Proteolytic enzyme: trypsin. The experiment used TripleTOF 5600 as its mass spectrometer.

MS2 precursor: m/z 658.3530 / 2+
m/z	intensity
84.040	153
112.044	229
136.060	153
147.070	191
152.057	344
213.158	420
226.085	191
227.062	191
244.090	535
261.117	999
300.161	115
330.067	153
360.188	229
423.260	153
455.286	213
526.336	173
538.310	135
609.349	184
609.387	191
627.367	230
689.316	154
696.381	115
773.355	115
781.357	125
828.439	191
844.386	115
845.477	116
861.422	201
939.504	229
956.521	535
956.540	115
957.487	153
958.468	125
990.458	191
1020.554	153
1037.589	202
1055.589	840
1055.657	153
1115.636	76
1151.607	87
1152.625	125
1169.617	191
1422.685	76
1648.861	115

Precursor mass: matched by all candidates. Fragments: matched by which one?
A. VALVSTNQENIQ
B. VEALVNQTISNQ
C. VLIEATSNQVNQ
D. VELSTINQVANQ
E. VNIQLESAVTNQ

VLIEATSNQVNQ, choice C. Matched b and y ions by option: 1 for A, 4 for B, 12 for C, 3 for D and 4 for E.

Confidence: confident, 99%
Fragment assignments:
  213.158 b2+
  244.090 y2-NH3+
  261.117 y2+
  360.188 y3+
  455.286 b4+
  609.349 b6-H2O+
  627.367 b6+
  689.316 y6+
  696.381 b7-H2O+
  773.355 y7-NH3+
  828.439 b8+
  844.386 y8-NH3+
  861.422 y8+
  956.521 b9+
  990.458 y9+
  1055.589 b10+
  1151.607 b11-H2O+
  1169.617 b11+